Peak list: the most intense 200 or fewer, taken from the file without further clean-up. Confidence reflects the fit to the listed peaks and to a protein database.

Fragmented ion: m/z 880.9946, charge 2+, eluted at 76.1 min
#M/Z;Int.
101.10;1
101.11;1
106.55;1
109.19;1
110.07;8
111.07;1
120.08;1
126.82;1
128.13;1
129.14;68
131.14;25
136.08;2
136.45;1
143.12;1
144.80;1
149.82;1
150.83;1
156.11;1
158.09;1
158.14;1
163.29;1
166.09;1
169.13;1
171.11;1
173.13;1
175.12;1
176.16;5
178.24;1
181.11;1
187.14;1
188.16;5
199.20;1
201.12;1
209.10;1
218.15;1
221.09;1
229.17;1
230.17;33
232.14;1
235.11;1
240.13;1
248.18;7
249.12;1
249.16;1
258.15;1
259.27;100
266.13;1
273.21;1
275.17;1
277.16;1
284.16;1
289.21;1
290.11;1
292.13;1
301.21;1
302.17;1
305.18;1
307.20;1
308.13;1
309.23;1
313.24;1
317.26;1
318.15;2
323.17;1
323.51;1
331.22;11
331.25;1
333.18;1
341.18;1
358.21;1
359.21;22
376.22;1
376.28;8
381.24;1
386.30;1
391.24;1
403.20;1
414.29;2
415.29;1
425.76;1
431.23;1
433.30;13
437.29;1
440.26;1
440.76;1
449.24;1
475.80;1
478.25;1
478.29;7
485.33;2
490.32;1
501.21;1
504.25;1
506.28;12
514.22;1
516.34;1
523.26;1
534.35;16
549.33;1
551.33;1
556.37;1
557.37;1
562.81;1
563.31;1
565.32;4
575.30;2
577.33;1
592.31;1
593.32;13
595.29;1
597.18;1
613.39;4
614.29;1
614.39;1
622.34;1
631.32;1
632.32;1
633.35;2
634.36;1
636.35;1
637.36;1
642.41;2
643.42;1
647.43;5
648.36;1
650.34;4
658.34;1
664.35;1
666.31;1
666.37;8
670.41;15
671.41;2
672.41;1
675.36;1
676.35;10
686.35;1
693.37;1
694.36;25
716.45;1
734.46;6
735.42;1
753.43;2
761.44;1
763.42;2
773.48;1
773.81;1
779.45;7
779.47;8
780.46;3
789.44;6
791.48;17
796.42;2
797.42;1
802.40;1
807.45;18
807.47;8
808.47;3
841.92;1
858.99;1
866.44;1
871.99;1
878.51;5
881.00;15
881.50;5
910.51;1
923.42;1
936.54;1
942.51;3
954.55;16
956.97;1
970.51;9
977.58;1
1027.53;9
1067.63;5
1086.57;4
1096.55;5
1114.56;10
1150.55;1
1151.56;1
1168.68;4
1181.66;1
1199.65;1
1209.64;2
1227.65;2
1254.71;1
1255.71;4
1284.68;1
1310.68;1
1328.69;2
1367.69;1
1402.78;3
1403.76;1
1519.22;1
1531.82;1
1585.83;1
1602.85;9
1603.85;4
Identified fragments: 376.28 is y1, 433.30 is y2, 534.35 is y3, 647.43 is y4, 734.46 is y5, 791.48 is y6, 954.55 is y7, 1067.63 is y8, 1168.68 is y9, 1255.71 is y10, 1402.78 is y11, 359.21 is b1, 506.28 is b2, 593.32 is b3, 694.36 is b4, 807.45 is b5, 970.51 is b6, 1027.53 is b7, 1114.56 is b8, 1227.65 is b9, 1328.69 is b10, 516.34 is y3-H2O, 716.45 is y5-H2O, 773.48 is y6-H2O, 936.54 is y7-H2O, 575.30 is b3-H2O, 676.35 is b4-H2O, 789.44 is b5-H2O, 1096.55 is b8-H2O, 1209.64 is b9-H2O, 1310.68 is b10-H2O, 331.22 is a1, 478.29 is a2, 565.32 is a3, 666.37 is a4, 779.45 is a5, 942.51 is a6, 1086.57 is a8, 1199.65 is a9, 871.99 is parent-H2O 2+, 881.00 is parent 2+, 173.13 is internal-SI-CO, 201.12 is internal-SI, 221.09 is internal-YG, 235.11 is internal-FS, 240.13 is internal-GSI-H2O, 249.16 is internal-LY-CO, 258.15 is internal-GSI, 277.16 is internal-LY, 284.16 is internal-STL-H2O, 290.11 is internal-YGS-H2O, 302.17 is internal-STL, 308.13 is internal-YGS, 449.24 is internal-FSTL, 120.08 is immonium F, 136.08 is immonium Y, 230.17 is intact tag, 128.13 is tag reporter, 129.14 is tag reporter, 131.14 is tag reporter, 881.50 is parent 2+ isotope
Shortlist:
1) [+229.1629]-EFSTLYGSITGK[+229.1629] (confidence 99%)
Calculated monoisotopic mass: 1759.9762 Da
Error: -0.9 ppm
Bond coverage: 11 of 11
Protein match: Uncharacterized protein YhjR (yhjR, O07572)
Organism: Bacillus subtilis
Stretches of unproven order: none

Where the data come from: The sample was obtained from Bacillus subtilis PY79. The peptides result from digestion with trypsin. Instrument: Orbitrap Fusion.